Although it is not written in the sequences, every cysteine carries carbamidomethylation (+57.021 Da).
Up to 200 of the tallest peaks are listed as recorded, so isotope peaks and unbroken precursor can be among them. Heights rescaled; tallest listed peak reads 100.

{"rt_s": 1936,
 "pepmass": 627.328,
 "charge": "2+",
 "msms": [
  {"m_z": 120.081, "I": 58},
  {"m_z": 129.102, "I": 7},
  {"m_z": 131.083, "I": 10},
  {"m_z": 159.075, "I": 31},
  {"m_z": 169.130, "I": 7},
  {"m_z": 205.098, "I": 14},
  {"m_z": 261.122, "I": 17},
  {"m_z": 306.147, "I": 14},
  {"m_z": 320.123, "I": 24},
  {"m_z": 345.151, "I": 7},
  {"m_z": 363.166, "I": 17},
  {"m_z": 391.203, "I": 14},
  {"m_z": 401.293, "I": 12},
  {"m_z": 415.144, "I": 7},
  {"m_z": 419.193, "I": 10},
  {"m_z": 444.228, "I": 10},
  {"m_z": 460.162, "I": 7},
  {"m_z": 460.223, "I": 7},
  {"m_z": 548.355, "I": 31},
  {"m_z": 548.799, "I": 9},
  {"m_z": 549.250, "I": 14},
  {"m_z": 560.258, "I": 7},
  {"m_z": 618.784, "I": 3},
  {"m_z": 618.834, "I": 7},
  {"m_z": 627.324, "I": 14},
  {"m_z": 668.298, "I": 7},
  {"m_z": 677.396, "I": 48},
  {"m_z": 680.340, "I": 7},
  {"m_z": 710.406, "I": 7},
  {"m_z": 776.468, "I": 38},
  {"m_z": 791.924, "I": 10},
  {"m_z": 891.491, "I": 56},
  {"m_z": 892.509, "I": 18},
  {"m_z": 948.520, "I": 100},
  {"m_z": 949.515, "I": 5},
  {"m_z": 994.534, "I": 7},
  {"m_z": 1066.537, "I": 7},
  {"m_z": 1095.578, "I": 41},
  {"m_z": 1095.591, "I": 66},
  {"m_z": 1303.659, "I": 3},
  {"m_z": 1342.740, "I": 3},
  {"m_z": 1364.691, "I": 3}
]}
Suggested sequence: SAFGDVEFILR
Probability correct: 99%
PTMs: none
Calculated monoisotopic mass: 1252.6452 Da
Observed mass: 1252.641 Da
Order not shown by the fragments: S1-A2, I9-R11
Identified fragments:
mz,ion
948.520,y8
120.081,F immonium
891.491,y7
677.396,y5
1095.578,y9
776.468,y6
159.075,b2
548.355,y4
320.123,int. FGD
363.166,b4
205.098,int. FG
306.147,b3
401.293,y3
131.083,a2
419.193,int. FGDV
345.151,b4-H2O
949.515,y8 M+1

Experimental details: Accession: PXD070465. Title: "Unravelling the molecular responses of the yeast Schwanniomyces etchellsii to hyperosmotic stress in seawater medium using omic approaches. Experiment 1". Schwanniomyces etchellsii was grown in freshwater-based (YPD) or seawater-based (SW-YPD) medium and sampled at different growth stages. Proteomes were compared to find molecular features behind its halotolerance. Peptides were generated by digestion with trypsin. What were the spectra measured on? TripleTOF 6600+.